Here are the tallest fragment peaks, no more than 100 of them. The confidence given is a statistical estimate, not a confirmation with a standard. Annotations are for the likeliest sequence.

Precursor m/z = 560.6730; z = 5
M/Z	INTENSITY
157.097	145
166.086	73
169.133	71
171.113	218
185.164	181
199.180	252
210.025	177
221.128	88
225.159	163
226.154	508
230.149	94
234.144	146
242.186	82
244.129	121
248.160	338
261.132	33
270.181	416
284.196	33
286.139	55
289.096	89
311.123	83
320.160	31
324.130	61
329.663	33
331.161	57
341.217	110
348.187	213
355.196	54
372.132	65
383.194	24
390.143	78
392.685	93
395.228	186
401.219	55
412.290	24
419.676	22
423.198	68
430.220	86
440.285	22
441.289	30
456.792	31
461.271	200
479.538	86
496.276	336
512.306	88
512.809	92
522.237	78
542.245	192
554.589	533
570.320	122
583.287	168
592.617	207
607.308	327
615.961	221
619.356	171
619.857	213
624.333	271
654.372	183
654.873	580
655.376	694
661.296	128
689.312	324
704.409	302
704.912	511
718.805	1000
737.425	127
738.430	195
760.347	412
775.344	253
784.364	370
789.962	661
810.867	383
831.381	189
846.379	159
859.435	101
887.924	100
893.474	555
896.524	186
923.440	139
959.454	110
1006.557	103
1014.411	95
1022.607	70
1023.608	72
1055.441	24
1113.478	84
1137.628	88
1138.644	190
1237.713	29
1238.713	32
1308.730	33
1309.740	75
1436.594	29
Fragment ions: y2 at 248.16 | y3 at 395.23 | y4 at 496.28 | y5 at 624.33 | y6 at 784.36 | y6^2 at 392.69 | b2 at 226.15 | b7^2 at 348.19 | b15^2 at 831.38 | b15^3 at 554.59 | b16^2 at 887.92 | b17^2 at 923.44 | b17^3 at 615.96 | y2-H2O at 230.15 | y5-NH3 at 607.31 | internal DGL at 286.14 | internal HAD at 324.13 | internal C(cam)QT-H2O at 372.13 | internal PDGL at 383.19 | internal C(cam)QT at 390.14 | internal DVHA at 423.20
Candidate sequences:
- PKPDGLSEHYDVHADIAAVC(cam)QTFTK	0.90
Calculated monoisotopic mass: 2798.3334 Da
Mass error: -1.7 ppm
Share of listed intensity explained: 26%
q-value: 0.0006
Source protein: Albumin 2 (alb2, Q03156)
Precursor neutral mass: 2798.329 Da
Peptide ends: one end was not made by the enzyme

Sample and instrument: The sample comes from Salmo salar. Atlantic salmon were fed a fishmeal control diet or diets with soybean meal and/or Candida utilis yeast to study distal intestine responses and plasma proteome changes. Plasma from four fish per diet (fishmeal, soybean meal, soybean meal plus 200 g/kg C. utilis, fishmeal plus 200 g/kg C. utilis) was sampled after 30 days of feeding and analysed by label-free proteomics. Experimental condition: material: blood plasma. Digestion enzyme: trypsin. For these measurements the instrument was Q Exactive.